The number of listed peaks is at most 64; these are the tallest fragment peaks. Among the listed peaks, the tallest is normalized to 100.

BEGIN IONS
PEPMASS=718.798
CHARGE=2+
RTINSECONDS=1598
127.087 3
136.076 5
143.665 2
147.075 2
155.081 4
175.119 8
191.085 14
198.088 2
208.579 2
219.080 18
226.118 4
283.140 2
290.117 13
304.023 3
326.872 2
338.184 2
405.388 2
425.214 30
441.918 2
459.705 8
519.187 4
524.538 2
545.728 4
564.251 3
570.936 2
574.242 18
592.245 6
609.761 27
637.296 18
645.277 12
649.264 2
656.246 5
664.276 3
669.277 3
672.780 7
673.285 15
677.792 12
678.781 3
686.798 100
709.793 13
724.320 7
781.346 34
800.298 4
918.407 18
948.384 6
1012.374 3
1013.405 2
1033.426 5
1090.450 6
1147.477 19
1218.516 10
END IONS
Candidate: M(+15.99)AAGGDHGSPDSYR
How sure: 0.99
Close rivals: n/a
Modifications: oxidation on M1 | Molecular formula: C57H85N19O23S | Theoretical neutral mass: 1435.5786 Da | Intensity explained: 85% | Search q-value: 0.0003 | Protein match: Adenylosuccinate lyase (ADSL, P30566) | Species: Homo sapiens | Neutral mass: 1435.581 Da
Explained peaks: 175.119 y1 +R, 338.184 y2 +Y, 425.214 y3 +S, 637.296 y5 +PD, 724.320 y6 +S, 781.346 y7 +G, 918.407 y8 +H, 459.705 y8++, 1033.426 y9 +D, 1090.450 y10 +G, 545.728 y10++, 1147.477 y11 +G, 574.242 y11++, 1218.516 y12 +A, 609.761 y12++, 645.277 y13++ +A, 219.080 b2 +M(+15.99)A, 290.117 b3 +A, 519.187 b6 +GGD, 656.246 b7 +H, 800.298 b9 +GS, 1012.374 b11 +PD, 155.081 b2-CH4SO, 226.118 b3-CH4SO, 283.140 b4-CH4SO, 592.245 b7-CH4SO, 948.384 b11-CH4SO, 191.085 a2, 686.798 p-CH4SO++, 709.793 p-H2O++, 136.076 imm Y

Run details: Source species: Homo sapiens. Enzymatic digestion was performed using trypsin. Precursors were fragmented using HCD; instrument: Q Exactive.